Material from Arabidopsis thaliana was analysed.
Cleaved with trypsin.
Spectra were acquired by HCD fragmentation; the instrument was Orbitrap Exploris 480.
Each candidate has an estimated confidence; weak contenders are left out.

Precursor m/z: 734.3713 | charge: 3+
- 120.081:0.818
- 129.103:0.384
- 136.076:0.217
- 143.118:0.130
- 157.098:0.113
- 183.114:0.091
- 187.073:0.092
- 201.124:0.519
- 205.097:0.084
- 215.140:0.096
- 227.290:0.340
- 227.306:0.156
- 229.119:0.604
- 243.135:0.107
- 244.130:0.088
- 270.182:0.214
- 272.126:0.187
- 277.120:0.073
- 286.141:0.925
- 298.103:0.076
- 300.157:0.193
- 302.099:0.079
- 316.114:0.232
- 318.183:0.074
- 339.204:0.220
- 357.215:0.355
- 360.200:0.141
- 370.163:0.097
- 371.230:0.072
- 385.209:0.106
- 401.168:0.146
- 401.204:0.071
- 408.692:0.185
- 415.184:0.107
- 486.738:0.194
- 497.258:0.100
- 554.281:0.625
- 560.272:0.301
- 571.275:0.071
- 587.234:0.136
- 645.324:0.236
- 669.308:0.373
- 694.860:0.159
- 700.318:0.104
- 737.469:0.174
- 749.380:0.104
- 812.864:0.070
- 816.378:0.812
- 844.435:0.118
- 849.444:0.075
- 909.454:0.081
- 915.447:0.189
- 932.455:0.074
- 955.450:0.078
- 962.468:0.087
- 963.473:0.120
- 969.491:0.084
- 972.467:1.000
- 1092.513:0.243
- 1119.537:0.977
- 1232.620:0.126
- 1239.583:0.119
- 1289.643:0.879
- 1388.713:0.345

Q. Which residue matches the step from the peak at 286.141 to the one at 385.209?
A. The step is 99.068; valine (V) has residue mass 99.068 and matches it.

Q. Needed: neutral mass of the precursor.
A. The m/z less the proton mass (1.00728), all multiplied by 3, is 2200.092 Da.

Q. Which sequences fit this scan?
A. IDGVEGEIVGLFGVFDGHGGAR
Match confidence: 0.99

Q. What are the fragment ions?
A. F immonium = 120.081; internal-GV-CO = 129.103; internal-GV = 157.098; internal-EG = 187.073; a(2) = 201.124; internal-FG = 205.097; internal-EI-CO = 215.140; b(2) = 229.119; internal-EI = 243.135; internal-IVG = 270.182; internal-DGV = 272.126; b(3) = 286.141; internal-EGE-H2O = 298.103; internal-GEI = 300.157; internal-EGE = 316.114; internal-GLF = 318.183; a(4) = 357.215; y(4) = 360.200; b(4) = 385.209; internal-DGVE = 401.168; y(8)++ = 408.692; internal-VEGE = 415.184; y(10)++ = 486.738; y(5) = 497.258; y(6) = 554.281; y(11)++ = 560.272; b(6) = 571.275; y(13)++ = 645.324; y(7) = 669.308; y(14)++ = 694.860; b(7) = 700.318; y(8) = 816.378; y(17)++ = 844.435; y(9) = 915.447; y(10)-NH3 = 955.450; b(10) = 969.491; y(10) = 972.467; y(11) = 1119.537; y(12) = 1232.620; y(13) = 1289.643; y(14) = 1388.713